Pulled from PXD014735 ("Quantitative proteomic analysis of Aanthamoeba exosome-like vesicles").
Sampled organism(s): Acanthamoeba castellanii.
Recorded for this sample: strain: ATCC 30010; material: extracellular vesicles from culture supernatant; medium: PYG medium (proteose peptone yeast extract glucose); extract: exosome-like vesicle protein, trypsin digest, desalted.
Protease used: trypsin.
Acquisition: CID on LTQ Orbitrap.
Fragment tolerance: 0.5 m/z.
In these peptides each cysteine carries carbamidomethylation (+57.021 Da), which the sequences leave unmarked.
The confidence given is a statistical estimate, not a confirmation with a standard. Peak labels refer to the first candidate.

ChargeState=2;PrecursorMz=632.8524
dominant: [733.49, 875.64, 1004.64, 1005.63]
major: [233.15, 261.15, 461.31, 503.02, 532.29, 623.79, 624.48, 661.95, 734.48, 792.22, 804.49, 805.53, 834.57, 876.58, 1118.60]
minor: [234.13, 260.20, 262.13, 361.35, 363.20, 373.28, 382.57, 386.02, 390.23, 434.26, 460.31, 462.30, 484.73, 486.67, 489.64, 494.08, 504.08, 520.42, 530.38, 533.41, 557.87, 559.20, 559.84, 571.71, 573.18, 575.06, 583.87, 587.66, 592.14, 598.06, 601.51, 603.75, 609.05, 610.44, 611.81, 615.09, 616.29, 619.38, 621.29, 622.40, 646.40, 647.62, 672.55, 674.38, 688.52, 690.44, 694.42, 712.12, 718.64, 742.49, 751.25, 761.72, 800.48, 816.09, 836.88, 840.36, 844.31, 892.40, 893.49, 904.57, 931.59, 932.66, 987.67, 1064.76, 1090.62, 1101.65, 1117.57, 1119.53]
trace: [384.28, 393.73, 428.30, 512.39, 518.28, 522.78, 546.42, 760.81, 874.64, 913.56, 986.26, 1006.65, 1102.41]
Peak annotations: 260.20: y2 +LK; 373.28: y3 +L; 646.40: y5 +CI; 733.49: y6 +S; 804.49: y7 +A; 875.64: y8 +A; 1004.64: y9 +E; 503.02: y9^2; 1117.57: y10 +I; 261.15: b2 +FI; 390.23: b3 +E; 461.31: b4 +A; 532.29: b5 +A; 619.38: b6 +S; 892.40: b8 +CI; 1118.60: b10 +LL; 233.15: a2; 1090.62: a10; 623.79: precursor-H2O^2; 462.30: b4 13C; 533.41: b5 13C; 734.48: y6 13C; 805.53: y7 13C; 876.58: y8 13C; 1119.53: b10 13C
First choice: FIEAASCILLK - 99%
Calculated monoisotopic mass: 1263.6897 Da | Mass error: +0.4 ppm | Share of listed intensity explained: 50% | Backbone bonds with an ion: 9 of 10 | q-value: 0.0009 | From protein: Uncharacterized protein (ACA1_203630, L8GSY8) | Location: 1069-1079 | Precursor neutral mass: 1263.690 Da | Order not fixed by the main ion series: C7-I8